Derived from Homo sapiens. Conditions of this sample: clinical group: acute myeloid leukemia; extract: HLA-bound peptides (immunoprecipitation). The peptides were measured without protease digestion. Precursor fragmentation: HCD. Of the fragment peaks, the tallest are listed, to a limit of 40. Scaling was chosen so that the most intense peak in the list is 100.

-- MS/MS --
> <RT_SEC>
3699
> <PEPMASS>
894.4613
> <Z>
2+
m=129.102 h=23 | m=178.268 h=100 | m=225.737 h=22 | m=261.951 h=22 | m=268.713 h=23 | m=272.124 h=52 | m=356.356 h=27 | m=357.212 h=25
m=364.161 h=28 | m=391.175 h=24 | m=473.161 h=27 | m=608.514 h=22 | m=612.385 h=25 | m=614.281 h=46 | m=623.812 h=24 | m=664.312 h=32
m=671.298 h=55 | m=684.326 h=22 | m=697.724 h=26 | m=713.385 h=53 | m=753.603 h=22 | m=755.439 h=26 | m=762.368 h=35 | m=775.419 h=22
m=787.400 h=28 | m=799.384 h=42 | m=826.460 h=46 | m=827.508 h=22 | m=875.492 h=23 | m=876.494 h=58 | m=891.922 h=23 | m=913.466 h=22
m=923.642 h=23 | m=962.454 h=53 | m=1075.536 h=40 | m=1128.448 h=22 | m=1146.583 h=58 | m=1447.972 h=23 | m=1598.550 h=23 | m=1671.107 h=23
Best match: VDGLEKAIYKGPGSEAGP
Match probability: 90%
Not ruled out: none found
Modifications: none
Calculated mass: 1786.9101 Da
Precursor mass error: -1.2 ppm
Intensity explained: 36%
Cleavages seen: 8 of 17
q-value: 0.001
Taxon: Homo sapiens
Neutral mass: 1786.908 Da
Order taken from the database: V1-D2, L4-K6, P12-P18
Assigned peaks: {"272.124": "b3", "614.281": "y7", "671.298": "y8", "713.385": "b7", "787.400": "y16^2", "799.384": "y9", "826.460": "b8", "962.454": "y10", "1075.536": "y11", "1146.583": "y12"}